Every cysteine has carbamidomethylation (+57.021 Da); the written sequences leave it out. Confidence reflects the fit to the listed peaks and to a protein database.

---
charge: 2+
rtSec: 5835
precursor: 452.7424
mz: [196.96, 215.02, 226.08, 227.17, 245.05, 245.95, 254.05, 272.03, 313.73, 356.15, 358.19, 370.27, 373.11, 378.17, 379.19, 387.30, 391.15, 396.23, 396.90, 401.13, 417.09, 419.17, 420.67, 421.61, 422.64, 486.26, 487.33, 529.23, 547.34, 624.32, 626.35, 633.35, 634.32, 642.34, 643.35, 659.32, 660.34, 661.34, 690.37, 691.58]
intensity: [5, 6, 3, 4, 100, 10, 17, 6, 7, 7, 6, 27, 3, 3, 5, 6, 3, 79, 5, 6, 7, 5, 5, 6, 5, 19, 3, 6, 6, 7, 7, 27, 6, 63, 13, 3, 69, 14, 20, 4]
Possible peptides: {"[Acetyl]-ATGFKLPE": "almost certain, 99%"}
Mods: acetylation on the N-terminus; Monoisotopic mass: 903.4702 Da; Precursor error: +0.1 ppm; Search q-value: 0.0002; Protein match: Eukaryotic translation initiation factor 3 subunit D (moe1, O94236); Species: Schizosaccharomyces pombe; Neutral mass: 903.470 Da
Peak annotations:
- b2, 215.02
- y2-H2O, 227.17
- y2, 245.05
- b3-H2O, 254.05
- b3, 272.03
- y3, 358.19
- b7-H2O++, 370.27
- a4, 391.15
- y7++, 396.23
- b4-H2O, 401.13
- b4, 419.17
- y4, 486.26
- y4 13C, 487.33
- b5-H2O, 529.23
- b5, 547.34
- y5, 633.35
- y5 13C, 634.32
- b6-H2O, 642.34
- b6, 660.34
- b6 13C, 661.34
- y6, 690.37

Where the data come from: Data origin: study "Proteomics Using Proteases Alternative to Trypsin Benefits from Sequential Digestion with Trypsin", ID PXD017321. The biological material was derived from Schizosaccharomyces pombe OY26. Sample conditions: strain: oy26; material: whole cell lysate; extract: in-gel digest with GluC. Protease: Glu-C. Acquisition: CID on LTQ Orbitrap Elite. Fragment masses are of low resolution, good to about 0.5 m/z.